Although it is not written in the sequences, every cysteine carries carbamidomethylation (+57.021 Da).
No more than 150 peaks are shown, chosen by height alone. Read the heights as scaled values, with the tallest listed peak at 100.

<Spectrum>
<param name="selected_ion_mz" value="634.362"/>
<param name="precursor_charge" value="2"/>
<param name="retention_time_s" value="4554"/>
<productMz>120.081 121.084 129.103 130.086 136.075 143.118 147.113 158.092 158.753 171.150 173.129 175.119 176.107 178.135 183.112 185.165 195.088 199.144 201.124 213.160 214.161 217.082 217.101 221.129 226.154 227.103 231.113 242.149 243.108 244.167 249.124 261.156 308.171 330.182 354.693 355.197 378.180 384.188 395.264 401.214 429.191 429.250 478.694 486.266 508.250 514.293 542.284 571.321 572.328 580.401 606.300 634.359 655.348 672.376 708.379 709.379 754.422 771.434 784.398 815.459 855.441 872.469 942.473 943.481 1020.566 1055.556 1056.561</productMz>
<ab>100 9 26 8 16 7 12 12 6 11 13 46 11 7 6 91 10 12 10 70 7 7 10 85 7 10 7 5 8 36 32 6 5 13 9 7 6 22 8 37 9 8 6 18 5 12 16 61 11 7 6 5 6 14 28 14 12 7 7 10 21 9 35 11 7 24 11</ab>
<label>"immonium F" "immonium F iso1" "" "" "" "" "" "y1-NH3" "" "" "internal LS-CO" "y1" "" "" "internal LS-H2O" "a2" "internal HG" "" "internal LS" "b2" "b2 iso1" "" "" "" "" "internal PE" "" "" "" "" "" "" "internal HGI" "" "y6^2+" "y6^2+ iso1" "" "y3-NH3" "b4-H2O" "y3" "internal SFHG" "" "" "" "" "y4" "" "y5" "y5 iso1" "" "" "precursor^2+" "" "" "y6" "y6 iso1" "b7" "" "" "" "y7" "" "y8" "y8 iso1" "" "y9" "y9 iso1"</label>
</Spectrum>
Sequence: LVLSFHGIPER 99%
Elemental formula: C59H94N16O15; Share of listed intensity explained: 61%; Bond coverage: 8 of 10; Source protein: Ferrochelatase (hemH, B4F1Q1); Protein's organism: Proteus mirabilis

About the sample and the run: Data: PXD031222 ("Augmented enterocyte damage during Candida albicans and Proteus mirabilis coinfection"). Organisms in this study: Candida albicans and Proteus mirabilis HI4320. Recorded for this sample: strain: HI4320; medium: KBM cell culture medium; treatment: none (unconditioned medium); time: 5 h. The digesting enzyme was trypsin. The instrument used was Q Exactive HF.